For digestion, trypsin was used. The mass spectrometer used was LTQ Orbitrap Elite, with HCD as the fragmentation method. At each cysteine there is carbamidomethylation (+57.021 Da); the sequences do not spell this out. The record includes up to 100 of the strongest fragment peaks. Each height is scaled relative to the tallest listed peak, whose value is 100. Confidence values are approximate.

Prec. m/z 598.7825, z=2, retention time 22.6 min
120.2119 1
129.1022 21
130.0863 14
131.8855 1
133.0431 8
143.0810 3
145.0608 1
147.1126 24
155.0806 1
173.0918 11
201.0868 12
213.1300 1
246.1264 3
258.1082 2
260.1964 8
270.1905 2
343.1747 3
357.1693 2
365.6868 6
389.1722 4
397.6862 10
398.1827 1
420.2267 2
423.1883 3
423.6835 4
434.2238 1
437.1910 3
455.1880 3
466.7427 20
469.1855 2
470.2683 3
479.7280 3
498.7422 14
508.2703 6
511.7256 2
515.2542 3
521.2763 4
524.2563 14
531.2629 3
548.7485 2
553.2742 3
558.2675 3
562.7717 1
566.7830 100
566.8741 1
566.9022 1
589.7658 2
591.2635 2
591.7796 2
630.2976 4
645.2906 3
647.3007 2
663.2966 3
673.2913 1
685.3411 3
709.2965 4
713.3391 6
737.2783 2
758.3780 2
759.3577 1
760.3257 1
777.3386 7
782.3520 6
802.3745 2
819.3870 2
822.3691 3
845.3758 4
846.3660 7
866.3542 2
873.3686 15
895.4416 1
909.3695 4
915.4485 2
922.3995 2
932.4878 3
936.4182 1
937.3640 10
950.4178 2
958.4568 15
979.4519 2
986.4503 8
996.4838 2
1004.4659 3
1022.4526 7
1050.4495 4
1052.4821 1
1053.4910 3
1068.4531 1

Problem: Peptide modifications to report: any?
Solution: Yes, the peptide carries oxidation on M6.

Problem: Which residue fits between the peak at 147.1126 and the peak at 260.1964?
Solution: Gap 113.0838: leucine or isoleucine (L/I), residue mass 113.0841.

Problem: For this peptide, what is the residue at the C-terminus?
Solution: That is lysine (K).

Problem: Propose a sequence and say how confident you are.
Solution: {"AELRCM(ox)CIK": "confident"}

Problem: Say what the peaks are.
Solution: {"y1": 147.1126, "y2": 260.1964, "y3": 420.2267, "y7": 996.4838, "y7++": 498.7422, "b2": 201.0868, "b4": 470.2683, "b5": 630.2976, "b6": 777.3386, "b6++": 389.1722, "b7": 937.3640, "b7++": 469.1855, "b8": 1050.4495, "y1-H2O": 129.1022, "y1-NH3": 130.0863, "y5-CH4SO": 663.2966, "y7-NH3": 979.4519, "y7-CH4SO++": 466.7427, "b6-CH4SO": 713.3391, "b7-CH4SO": 873.3686, "b8-CH4SO": 986.4503, "a2": 173.0918, "a7": 909.3695, "a8": 1022.4526, "prec-CH4SO++": 566.7830, "immonium C(cam)": 133.0431}

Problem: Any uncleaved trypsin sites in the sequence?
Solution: The chain stayed uncut after R4, which makes 1.

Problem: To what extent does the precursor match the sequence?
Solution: A theoretical m/z of 598.7829 puts the error at -0.6 ppm.

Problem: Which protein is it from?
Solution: Platelet basic protein (PPBP, P02775), residues 59 to 67.

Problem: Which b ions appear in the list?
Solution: b2, b4, b5, b6, b7 and b8.